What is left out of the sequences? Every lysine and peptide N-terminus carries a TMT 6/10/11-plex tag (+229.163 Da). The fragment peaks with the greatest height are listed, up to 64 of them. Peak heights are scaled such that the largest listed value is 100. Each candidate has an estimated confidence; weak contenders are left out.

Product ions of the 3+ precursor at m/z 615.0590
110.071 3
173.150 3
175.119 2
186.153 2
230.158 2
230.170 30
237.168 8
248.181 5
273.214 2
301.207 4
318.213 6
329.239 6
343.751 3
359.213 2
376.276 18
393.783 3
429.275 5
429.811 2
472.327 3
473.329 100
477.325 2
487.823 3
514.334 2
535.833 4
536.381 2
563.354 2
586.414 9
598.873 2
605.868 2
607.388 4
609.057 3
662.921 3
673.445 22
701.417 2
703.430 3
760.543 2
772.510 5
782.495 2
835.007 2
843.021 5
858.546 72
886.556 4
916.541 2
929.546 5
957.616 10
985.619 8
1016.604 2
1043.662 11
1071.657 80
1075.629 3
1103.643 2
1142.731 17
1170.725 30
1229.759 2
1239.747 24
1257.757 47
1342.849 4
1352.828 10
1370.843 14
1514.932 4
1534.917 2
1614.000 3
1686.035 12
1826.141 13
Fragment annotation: {"whole tag": 230.170, "y2++": 237.168, "b1": 329.239, "b2++": 343.751, "y1": 376.276, "y2": 473.329, "y3": 586.414, "p-H2O+++": 609.057, "y4": 673.445, "y5": 772.510, "b4": 858.546, "y6": 886.556, "b5": 957.616, "y7": 985.619, "a6": 1043.662, "b6": 1071.657, "a7": 1142.731, "b7": 1170.725, "a8": 1229.759, "b8-H2O": 1239.747, "b8": 1257.757, "a9": 1342.849, "b9-H2O": 1352.828, "b9": 1370.843, "y10": 1514.932}
Best hit: VKGDVNVSLPK
ID confidence: 99%
Explained intensity: 81% | Bond coverage: 9 of 10 | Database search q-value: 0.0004 | From protein: AHNAK nucleoprotein (AHNAK, A0A8C0MJ24) | Location: 2843-2853 | Order not shown by the fragments: G3-D4

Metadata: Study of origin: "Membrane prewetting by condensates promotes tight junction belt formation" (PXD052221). The sample originates from Canis lupus familiaris. APEX2 biotin-phenol labelling, SP3 digestion with trypsin, TMT10plex labelling, high-pH fractionation into 6 fractions, nanoLC on Orbitrap Fusion Lumos, data-dependent acquisition. Conditions of this sample: strain: MDCK-II. The peptides result from digestion with trypsin. The peptides were measured on Orbitrap Fusion Lumos.